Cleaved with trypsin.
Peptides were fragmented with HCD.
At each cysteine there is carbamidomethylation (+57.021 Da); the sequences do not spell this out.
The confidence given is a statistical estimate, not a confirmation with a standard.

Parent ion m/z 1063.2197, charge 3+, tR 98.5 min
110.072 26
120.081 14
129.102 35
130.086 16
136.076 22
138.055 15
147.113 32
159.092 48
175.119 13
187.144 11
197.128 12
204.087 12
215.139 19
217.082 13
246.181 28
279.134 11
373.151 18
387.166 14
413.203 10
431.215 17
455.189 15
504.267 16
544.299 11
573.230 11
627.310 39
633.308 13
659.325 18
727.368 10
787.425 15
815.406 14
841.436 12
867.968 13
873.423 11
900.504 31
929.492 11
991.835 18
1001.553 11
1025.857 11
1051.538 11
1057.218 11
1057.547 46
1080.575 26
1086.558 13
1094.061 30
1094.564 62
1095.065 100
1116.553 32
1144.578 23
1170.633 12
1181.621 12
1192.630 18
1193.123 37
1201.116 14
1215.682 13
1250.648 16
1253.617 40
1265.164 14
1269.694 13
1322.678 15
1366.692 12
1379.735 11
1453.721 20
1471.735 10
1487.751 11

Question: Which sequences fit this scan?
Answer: LTSELDKLTTLYENLSIHNQQLEEEVK
Estimated confidence: 0.99

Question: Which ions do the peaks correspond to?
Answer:
m/z 1095.065: y18++ iso2
m/z 1094.564: y18++ iso1
m/z 1057.547: parent-NH3+++
m/z 1253.617: y10
m/z 627.310: y10++
m/z 129.102: y1-H2O
m/z 147.113: y1
m/z 1116.553: y9
m/z 900.504: b8
m/z 1094.061: y18++
m/z 246.181: y2
m/z 110.072: imm(H)
m/z 1144.578: y19++
m/z 136.076: imm(Y)
m/z 1453.721: y12
m/z 215.139: b2
m/z 659.325: b6
m/z 991.835: y25+++
m/z 431.215: b4
m/z 504.267: y4
m/z 130.086: y1-NH3
m/z 1322.678: y22++
m/z 787.425: b7
m/z 1201.116: y20++
m/z 1265.164: y21++
m/z 633.308: y5
m/z 867.968: b15++
m/z 1215.682: b11
m/z 217.082: int(SE)
m/z 1366.692: y11
m/z 197.128: b2-H2O
m/z 1001.553: b9
m/z 544.299: b5
m/z 187.144: a2
m/z 1057.218: parent-H2O+++
m/z 727.368: y12++
m/z 413.203: b4-H2O
m/z 1471.735: b25++